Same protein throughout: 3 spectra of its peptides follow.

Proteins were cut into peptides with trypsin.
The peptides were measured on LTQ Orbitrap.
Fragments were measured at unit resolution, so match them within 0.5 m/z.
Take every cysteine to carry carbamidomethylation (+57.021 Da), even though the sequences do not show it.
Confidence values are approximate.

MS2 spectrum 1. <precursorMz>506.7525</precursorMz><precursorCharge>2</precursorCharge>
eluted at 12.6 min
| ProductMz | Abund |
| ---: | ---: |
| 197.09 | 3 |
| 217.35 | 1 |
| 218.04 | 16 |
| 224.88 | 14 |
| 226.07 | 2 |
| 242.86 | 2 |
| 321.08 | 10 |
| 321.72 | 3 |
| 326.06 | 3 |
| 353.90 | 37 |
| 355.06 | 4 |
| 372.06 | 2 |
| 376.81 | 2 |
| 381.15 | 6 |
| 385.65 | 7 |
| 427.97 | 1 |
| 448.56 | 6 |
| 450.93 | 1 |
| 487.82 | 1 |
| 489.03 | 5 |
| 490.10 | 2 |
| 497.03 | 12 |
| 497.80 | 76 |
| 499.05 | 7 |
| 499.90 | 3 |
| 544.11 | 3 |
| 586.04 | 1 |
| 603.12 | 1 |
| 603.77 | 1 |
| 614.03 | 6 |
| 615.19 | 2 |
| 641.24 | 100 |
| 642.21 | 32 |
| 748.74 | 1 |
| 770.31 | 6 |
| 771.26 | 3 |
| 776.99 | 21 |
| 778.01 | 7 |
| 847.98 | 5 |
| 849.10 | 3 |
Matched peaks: 218.04 y2+, 321.08 y5++, 372.06 b3+, 381.15 y3+, 385.65 y6++, 497.80 p-H2O++, 544.11 y4+, 641.24 y5+, 642.21 y5+ iso1, 770.31 y6+, 771.26 y6+ iso1
Peptide call: ELEPYYAK
Probability: 0.99
Also possible: -

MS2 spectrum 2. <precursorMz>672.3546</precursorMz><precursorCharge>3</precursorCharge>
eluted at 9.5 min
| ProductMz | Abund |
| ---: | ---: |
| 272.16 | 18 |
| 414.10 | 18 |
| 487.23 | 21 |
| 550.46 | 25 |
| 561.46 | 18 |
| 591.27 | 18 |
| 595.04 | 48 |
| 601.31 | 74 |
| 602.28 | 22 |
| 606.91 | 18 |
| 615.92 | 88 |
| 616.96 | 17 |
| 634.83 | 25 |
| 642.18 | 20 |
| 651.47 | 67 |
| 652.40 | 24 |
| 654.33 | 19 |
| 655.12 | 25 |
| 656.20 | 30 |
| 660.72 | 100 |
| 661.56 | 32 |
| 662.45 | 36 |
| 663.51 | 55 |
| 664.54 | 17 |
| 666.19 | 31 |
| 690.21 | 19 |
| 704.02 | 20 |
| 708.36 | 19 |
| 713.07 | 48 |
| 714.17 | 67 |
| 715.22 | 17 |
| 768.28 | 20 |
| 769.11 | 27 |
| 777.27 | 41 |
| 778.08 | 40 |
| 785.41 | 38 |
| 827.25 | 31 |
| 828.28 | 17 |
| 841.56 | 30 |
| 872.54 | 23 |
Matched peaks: 272.16 y2+, 414.10 b7++, 487.23 y4+, 550.46 b10++, 561.46 y15+++, 591.27 b5+, 595.04 y11++, 601.31 y5+, 602.28 y5+ iso1, 606.91 b11-H2O++, 615.92 b11++ or y16+++, 634.83 y17+++, 651.47 b12++, 654.33 y12-H2O++, 663.51 y12++, 690.21 b6+, 708.36 b13++, 713.07 y13++, 777.27 y14++, 785.41 y7+, 827.25 b7+, 828.28 b7+ iso1, 841.56 y15++, 872.54 b16++
Peptide call: LGYKEVHTGNMAINSKPR
Probability: 0.99
Also possible: -

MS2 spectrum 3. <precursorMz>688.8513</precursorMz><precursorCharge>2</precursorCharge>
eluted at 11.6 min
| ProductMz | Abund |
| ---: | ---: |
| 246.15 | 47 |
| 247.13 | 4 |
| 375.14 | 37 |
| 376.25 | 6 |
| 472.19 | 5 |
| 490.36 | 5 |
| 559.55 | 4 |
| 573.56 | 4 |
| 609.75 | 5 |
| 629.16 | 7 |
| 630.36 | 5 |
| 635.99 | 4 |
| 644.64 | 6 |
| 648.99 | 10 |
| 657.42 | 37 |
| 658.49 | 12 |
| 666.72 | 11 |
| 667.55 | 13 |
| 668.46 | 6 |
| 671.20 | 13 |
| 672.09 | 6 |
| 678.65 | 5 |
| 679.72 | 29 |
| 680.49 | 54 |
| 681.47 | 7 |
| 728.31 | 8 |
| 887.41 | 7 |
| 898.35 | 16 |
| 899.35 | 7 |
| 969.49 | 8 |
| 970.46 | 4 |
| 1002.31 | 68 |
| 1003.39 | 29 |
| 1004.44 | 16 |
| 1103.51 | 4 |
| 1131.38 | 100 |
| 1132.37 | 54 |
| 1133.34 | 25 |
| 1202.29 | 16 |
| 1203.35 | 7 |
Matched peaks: 246.15 y2+, 375.14 y3+, 376.25 y3+ iso1, 472.19 y4-H2O+, 490.36 y4+, 609.75 y11++, 629.16 y5-NH3+, 679.72 p-H2O++, 728.31 y6-NH3+, 887.41 b9+, 898.35 y8-NH3+, 899.35 y8-NH3+ iso1, 969.49 y9-NH3+, 970.46 y9-NH3+ iso1, 1002.31 b10+, 1003.39 b10+ iso1, 1103.51 a11+, 1131.38 b11+, 1132.37 b11+ iso1, 1202.29 b12+, 1203.35 b12+ iso1
Peptide call: GTTMAGIVRDEAR
Probability: 0.99
Also possible: -

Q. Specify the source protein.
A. 2-methyl-1,2-propanediol dehydrogenase (mpdB, A0A2P4RMC6, Ralstonia pickettii).

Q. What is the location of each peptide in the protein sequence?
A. ELEPYYAK (131-138), LGYKEVHTGNMAINSKPR (170-187), GTTMAGIVRDEAR (321-333).

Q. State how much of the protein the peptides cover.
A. Coverage: 39 of 522 residues, 7%.